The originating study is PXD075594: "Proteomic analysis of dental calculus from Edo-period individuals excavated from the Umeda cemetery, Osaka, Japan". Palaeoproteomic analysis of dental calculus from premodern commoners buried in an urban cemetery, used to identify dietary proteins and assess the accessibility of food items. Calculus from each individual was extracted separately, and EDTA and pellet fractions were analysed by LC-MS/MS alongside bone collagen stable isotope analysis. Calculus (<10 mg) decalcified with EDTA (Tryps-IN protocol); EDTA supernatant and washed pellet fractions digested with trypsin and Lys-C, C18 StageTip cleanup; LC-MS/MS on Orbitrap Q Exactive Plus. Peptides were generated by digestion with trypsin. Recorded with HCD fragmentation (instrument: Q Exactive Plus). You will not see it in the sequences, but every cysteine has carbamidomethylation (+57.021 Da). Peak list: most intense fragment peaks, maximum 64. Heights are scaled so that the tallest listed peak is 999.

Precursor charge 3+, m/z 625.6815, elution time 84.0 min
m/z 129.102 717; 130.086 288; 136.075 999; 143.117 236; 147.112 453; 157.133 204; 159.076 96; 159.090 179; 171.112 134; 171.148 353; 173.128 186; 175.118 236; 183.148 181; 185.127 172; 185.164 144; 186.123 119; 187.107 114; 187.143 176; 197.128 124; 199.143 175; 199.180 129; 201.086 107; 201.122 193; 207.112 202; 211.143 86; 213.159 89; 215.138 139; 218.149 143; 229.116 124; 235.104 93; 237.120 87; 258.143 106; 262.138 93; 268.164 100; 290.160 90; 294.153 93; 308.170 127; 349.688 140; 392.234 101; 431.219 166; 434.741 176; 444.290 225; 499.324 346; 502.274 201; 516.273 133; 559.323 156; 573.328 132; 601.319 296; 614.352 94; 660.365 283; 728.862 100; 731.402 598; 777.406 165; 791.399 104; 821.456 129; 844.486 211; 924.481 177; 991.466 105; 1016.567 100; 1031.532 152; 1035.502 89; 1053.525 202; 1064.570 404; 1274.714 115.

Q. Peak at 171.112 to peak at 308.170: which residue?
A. The interval measures 137.058 and matches histidine (H), residue mass 137.059.

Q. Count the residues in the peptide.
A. 18 amino acid residues.

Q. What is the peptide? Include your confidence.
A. GLHVGHPLGYIATDVVAR (0.99)

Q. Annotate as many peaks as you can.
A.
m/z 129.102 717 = ?; 130.086 288 = ?; 136.075 999 = imm Y; 143.117 236 = a2; 147.112 453 = ?; 157.133 204 = ?; 159.076 96 = ?; 159.090 179 = ?; 171.112 134 = b2; 171.148 353 = ?; 173.128 186 = ?; 175.118 236 = y1; 183.148 181 = ?; 185.127 172 = ?; 185.164 144 = ?; 186.123 119 = ?; 187.107 114 = ?; 187.143 176 = ?; 197.128 124 = ?; 199.143 175 = ?; 199.180 129 = ?; 201.086 107 = ?; 201.122 193 = ?; 207.112 202 = ?; 211.143 86 = ?; 213.159 89 = ?; 215.138 139 = ?; 218.149 143 = ?; 229.116 124 = ?; 235.104 93 = ?; 237.120 87 = ?; 258.143 106 = ?; 262.138 93 = ?; 268.164 100 = internal-PLG; 290.160 90 = b3-H2O; 294.153 93 = internal-HVG; 308.170 127 = b3; 349.688 140 = b7++; 392.234 101 = ?; 431.219 166 = ?; 434.741 176 = b9++; 444.290 225 = y4; 499.324 346 = ?; 502.274 201 = ?; 516.273 133 = b10++; 559.323 156 = y5; 573.328 132 = a6; 601.319 296 = b6; 614.352 94 = ?; 660.365 283 = y6; 728.862 100 = ?; 731.402 598 = y7; 777.406 165 = ?; 791.399 104 = ?; 821.456 129 = ?; 844.486 211 = y8; 924.481 177 = ?; 991.466 105 = ?; 1016.567 100 = ?; 1031.532 152 = b10; 1035.502 89 = ?; 1053.525 202 = ?; 1064.570 404 = y10; 1274.714 115 = y12.